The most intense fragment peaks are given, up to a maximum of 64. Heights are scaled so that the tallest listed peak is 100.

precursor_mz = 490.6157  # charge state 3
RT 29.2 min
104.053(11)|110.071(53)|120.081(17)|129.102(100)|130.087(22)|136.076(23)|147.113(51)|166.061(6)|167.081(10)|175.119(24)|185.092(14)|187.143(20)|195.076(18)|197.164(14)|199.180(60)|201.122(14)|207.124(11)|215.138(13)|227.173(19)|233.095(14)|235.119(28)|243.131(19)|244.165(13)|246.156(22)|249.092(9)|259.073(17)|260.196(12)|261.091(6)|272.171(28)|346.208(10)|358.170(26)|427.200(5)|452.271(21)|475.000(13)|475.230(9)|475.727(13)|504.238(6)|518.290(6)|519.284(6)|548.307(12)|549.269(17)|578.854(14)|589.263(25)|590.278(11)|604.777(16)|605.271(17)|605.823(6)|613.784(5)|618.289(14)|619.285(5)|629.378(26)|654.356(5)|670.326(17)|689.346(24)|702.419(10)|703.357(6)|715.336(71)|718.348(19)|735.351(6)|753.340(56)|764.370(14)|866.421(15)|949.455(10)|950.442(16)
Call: DPTKRPTATELLK
Estimated confidence: highly likely
Formula: C64H112N18O21; Monoisotopic mass: 1468.8249 Da; Error: +0.2 ppm; Intensity explained: 25%; Cleavages seen: 6 of 12; Precursor neutral mass: 1468.825 Da; Order taken from the database: K4-E10
Assignments: {"129.102": "y1-H2O", "130.087": "y1-NH3", "147.113": "y1", "185.092": "a2", "187.143": "y3^2+", "195.076": "b2-H2O", "260.196": "y2", "452.271": "y12^3+", "578.854": "y10^2+", "605.823": "b11^2+", "629.378": "y11^2+"}

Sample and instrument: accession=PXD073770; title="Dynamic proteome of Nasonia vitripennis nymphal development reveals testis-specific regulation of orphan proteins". The analysed material came from Nasonia vitripennis. Proteins were proteolysed with trypsin. The peptides were measured on Q Exactive HF.